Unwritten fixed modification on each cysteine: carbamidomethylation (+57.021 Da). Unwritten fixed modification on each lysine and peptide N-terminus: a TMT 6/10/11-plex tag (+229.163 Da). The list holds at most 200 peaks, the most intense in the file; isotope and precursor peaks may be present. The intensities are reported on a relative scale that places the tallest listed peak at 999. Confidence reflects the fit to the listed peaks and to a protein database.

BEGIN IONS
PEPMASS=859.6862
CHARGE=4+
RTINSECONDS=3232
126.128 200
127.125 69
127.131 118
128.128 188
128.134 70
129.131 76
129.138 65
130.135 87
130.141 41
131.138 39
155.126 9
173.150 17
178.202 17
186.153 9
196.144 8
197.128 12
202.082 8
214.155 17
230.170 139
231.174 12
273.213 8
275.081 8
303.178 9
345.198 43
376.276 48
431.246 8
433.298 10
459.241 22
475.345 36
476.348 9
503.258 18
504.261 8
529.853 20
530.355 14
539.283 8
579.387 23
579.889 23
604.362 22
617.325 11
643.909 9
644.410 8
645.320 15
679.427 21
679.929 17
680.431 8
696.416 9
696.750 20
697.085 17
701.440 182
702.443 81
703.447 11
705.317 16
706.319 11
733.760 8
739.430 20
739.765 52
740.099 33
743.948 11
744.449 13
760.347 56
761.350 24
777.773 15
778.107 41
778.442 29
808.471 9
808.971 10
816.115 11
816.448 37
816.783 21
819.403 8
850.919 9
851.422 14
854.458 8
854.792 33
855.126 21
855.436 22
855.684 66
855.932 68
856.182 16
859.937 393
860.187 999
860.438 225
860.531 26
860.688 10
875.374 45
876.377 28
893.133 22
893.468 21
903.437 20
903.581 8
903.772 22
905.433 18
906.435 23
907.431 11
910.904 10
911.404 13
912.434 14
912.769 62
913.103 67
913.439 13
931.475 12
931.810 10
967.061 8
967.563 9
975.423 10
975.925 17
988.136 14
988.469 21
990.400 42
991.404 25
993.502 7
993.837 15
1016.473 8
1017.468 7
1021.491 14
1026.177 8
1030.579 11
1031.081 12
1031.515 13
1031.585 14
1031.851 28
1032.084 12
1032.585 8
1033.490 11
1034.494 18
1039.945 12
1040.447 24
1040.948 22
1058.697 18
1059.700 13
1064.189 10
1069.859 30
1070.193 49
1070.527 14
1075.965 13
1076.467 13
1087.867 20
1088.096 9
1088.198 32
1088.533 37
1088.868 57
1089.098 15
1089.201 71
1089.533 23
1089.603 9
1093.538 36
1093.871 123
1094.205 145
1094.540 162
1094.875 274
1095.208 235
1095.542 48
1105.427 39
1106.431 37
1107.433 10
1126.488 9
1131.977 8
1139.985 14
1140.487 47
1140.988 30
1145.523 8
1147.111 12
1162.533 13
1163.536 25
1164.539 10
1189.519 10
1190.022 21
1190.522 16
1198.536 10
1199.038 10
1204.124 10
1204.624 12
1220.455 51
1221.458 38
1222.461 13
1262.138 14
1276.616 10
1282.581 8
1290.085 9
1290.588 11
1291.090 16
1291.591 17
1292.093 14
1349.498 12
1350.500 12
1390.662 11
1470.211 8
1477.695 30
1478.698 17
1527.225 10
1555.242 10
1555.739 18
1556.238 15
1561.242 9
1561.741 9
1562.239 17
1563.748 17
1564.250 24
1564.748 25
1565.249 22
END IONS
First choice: DNWDDDDDENKEEAEVKPEVK (99%)
PTMs: only the fixed ones | Monoisotopic mass: 3434.7137 Da | Bond coverage: 18 of 20 | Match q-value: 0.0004 | Order taken from the database: N10-K11, P18-E19
Explained peaks: 376.276 y1, 475.345 y2, 701.440 y4, 1058.697 y5, 529.853 y5++, 579.387 y6++, 643.909 y7++, 679.427 y8++, 743.948 y9++, 808.471 y10++, 696.416 y12+++, 739.430 y13+++, 777.773 y14+++, 816.115 y15+++, 854.458 y16+++, 345.198 b1, 459.241 b2, 645.320 b3, 760.347 b4, 875.374 b5, 990.400 b6, 1105.427 b7, 1220.455 b8, 1349.498 b9, 910.904 b11++, 975.423 b12++, 1039.945 b13++, 1139.985 b15++, 1189.519 b16++, 912.434 b17+++, 431.246 a2, 617.325 a3, 855.436 precursor-NH3++++, 230.170 whole tag, 126.128 reporter ion, 127.125 reporter ion, 127.131 reporter ion, 128.128 reporter ion, 128.134 reporter ion, 129.131 reporter ion, 129.138 reporter ion, 130.135 reporter ion, 130.141 reporter ion, 131.138 reporter ion, 231.174 whole tag 13C, 476.348 y2 13C, 530.355 y5++ 13C, 579.889 y6++ 13C, 644.410 y7++ 13C, 679.929 y8++ 13C, 680.431 y8++ 13C2, 696.750 y12+++ 13C, 697.085 y12+++ 13C2, 702.443 y4 13C, 703.447 y4 13C2, 744.449 y9++ 13C, 761.350 b4 13C, 778.107 y14+++ 13C, 778.442 y14+++ 13C2, 808.971 y10++ 13C, 855.684 precursor-NH3++++ 13C, 855.932 precursor-NH3++++ 13C2, 856.182 precursor-NH3++++ 13C3, 876.377 b5 13C, 911.404 b11++ 13C, 975.925 b12++ 13C, 991.404 b6 13C, 1040.447 b13++ 13C, 1040.948 b13++ 13C2, 1059.700 y5 13C, 1106.431 b7 13C, 1107.433 b7 13C2, 1190.022 b16++ 13C, 1190.522 b16++ 13C2, 1221.458 b8 13C, 1222.461 b8 13C2, 1350.500 b9 13C

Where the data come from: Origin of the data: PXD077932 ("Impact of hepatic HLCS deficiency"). Sample source (organism): Mus musculus. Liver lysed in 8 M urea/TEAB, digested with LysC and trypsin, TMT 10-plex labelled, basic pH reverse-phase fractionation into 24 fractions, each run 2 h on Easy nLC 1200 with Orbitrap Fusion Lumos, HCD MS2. Sample conditions: run type: fraction series; material: liver; genotype: Hlcs floxed; time: 24 h fasted; tmt mix: eGFP-injected control and iCre-injected Hlcs liver knockout; fraction: 21. The peptides come from proteins digested with trypsin. Precursors were fragmented using HCD; instrument: Orbitrap Fusion Lumos.